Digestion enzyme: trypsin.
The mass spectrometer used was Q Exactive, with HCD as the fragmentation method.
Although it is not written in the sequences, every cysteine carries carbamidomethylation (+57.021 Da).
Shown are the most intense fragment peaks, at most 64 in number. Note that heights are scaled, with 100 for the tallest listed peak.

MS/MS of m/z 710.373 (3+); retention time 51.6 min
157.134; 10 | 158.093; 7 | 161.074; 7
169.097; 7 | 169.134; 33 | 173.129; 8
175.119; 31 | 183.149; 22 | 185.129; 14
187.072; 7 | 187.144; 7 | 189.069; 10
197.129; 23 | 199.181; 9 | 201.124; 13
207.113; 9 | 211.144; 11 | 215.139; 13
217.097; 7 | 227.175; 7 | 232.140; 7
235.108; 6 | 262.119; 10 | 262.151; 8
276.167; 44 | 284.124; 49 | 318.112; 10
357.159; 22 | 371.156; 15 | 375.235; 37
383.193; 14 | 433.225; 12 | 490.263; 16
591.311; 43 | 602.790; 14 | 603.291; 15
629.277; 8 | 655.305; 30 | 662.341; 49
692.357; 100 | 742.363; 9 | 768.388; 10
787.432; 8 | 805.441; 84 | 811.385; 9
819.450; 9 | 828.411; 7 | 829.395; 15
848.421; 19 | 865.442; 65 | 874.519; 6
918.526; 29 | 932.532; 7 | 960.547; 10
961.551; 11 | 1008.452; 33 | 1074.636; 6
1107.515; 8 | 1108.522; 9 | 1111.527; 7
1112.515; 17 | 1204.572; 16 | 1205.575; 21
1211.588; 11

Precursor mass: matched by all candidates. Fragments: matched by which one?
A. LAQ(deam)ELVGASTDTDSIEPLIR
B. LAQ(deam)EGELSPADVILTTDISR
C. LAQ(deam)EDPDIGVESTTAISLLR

Candidate B: LAQ(deam)EGELSPADVILTTDISR. Matched b and y ions per candidate: 2 for A, 14 for B and 5 for C.

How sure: strong
Fragment ions:
175.119,y1
262.151,y2
375.235,y3
490.263,y4
591.311,y5
692.357,y6
805.441,y7
918.526,y8
185.129,b2
629.277,b6
742.363,b7
829.395,b8
1112.515,b11
1211.588,b12
158.093,y1-NH3
787.432,y7-H2O
811.385,b8-H2O
157.134,a2
284.124,internal PAD
371.156,internal SPAD
383.193,internal PADV